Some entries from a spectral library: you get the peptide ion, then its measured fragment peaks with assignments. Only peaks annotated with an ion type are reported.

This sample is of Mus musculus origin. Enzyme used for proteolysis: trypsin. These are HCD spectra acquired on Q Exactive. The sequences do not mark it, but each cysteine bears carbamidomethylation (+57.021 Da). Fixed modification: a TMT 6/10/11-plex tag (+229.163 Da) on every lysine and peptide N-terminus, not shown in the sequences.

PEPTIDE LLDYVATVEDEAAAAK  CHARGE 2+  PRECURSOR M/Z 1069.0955
230.170 ... 100% "tag ion"; 571.365 ... 94% "b3+"; 343.254 ... 54% "b1+"; 376.276 ... 37% "y1+"; 734.428 ... 31% "b4+"; 447.313 ... 26% "y2+";
315.260 ... 21% "a1+"; 518.351 ... 20% "y3+"; 456.339 ... 20% "b2+"; 833.496 ... 16% "b5+"; 789.467 ... 11% "y6+"; 660.423 ... 11% "y5+";
589.386 ... 10% "y4+"; 904.527 ... 9% "b6+"; 987.569 ... 8% "b7-H2O+"; 1033.535 ... 7% "y8+"; 1304.683 ... 5% "y11+"; 136.076 ... 4% "Imm-Y";
1005.590 ... 3% "b7+"; 706.430 ... 3% "a4+"; 428.343 ... 3% "a2+"; 171.113 ... 3% "int VA"; 1086.641 ... 3% "b8-H2O+"
Match probability: 99%

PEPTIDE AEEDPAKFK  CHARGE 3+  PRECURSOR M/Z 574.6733
524.850 ... 100% "y5++"; 230.170 ... 94% "tag ion"; 674.320 ... 74% "b4+"; 376.276 ... 27% "y1+"; 430.251 ... 17% "b2+"; 559.293 ... 15% "b3+";
523.345 ... 15% "y2+"; 301.208 ... 14% "b1+"; 273.213 ... 10% "a1+"; 440.805 ... 7% "y3++"; 402.255 ... 6% "a2+"; 600.338 ... 6% "b7++";
531.299 ... 5% "a3+"; 476.323 ... 5% "y4++"; 1048.694 ... 3% "y5+"; 582.366 ... 3% "y6++"
Match probability: 99%